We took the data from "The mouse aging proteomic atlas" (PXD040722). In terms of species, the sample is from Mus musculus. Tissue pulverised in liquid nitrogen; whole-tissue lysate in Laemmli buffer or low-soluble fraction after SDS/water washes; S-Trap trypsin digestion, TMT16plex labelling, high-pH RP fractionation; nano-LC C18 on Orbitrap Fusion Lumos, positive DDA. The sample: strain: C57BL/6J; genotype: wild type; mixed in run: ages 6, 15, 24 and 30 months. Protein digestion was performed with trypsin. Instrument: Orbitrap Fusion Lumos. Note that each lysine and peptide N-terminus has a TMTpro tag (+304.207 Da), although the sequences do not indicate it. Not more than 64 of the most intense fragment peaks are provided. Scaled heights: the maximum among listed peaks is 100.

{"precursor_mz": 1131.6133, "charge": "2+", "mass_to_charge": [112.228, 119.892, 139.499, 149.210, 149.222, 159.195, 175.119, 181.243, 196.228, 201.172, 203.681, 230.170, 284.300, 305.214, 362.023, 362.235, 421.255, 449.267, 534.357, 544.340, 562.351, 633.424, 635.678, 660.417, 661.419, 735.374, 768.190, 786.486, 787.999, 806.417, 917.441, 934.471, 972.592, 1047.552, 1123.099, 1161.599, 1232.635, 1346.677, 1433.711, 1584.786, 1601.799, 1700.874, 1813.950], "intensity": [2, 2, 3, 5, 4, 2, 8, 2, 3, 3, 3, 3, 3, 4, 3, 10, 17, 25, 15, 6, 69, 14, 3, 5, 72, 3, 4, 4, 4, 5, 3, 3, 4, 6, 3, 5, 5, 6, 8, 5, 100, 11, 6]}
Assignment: GSLVPASNANLQAAQDFVR
Conf.: 0.99
PTMs: only the fixed ones | Theoretical neutral mass: 2261.2089 Da | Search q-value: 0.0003 | Order not fixed by the main ion series: P5-A6, A14-D16, F17-V18
Explained peaks: y_1 (175.119), y_3 (421.255), y_6 (735.374), y_7 (806.417), y_8 (934.471), y_9 (1047.552), y_10 (1161.599), y_11 (1232.635), y_12 (1346.677), y_13 (1433.711), y_15 (1601.799), y_16 (1700.874), y_17 (1813.950), b_1 (362.235), b_2 (449.267), b_3 (562.351), b_4 (661.419), y_8-NH3 (917.441), y_15-NH3 (1584.786), b_3-H2O (544.340), a_3 (534.357), a_4 (633.424), prec-NH3++ (1123.099), intact tag (305.214)